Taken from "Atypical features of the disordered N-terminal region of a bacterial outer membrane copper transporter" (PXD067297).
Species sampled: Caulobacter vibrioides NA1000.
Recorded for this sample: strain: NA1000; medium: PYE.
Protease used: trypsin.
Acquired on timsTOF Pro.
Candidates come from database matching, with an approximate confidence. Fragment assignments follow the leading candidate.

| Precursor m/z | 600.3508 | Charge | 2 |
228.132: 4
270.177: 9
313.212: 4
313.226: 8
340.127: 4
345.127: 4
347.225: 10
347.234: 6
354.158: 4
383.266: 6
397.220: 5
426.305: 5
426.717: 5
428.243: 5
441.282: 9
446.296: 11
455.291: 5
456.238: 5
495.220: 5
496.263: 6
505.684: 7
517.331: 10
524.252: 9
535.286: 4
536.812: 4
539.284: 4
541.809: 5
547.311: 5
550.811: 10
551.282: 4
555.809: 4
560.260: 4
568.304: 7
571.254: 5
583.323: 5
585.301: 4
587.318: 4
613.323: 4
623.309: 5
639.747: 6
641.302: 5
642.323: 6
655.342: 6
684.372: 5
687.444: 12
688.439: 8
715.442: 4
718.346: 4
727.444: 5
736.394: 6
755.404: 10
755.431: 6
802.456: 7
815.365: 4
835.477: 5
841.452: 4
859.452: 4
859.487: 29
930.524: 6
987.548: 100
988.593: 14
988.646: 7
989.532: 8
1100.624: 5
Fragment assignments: 347.23 [y(3)], 446.30 [y(4)], 517.33 [y(5)], 687.44 [y(7)], 802.46 [y(8)], 859.49 [y(9)], 930.52 [y(10)], 987.55 [y(11)], 1100.62 [y(12)], 550.81 [y(12)++], 270.18 [b(3)], 541.81 [y(12)-H2O++], 736.39 [b(9)-H2O], 835.48 [b(10)-H2O]
Peptide: VIGAGDGLAVLSK
Chance of being right: 99%
Monoisotopic mass: 1198.6921 Da
Precursor mass error: -4.2 ppm
Intensity explained: 45%
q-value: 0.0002
Source protein: Potassium channel protein (CCNA_01688, A0A0H3CA15)
Protein's organism: Caulobacter vibrioides
Precursor neutral mass: 1198.687 Da
Peptide ends: one end was not made by the enzyme
Order not fixed by the main ion series: G7-L8, L11-K13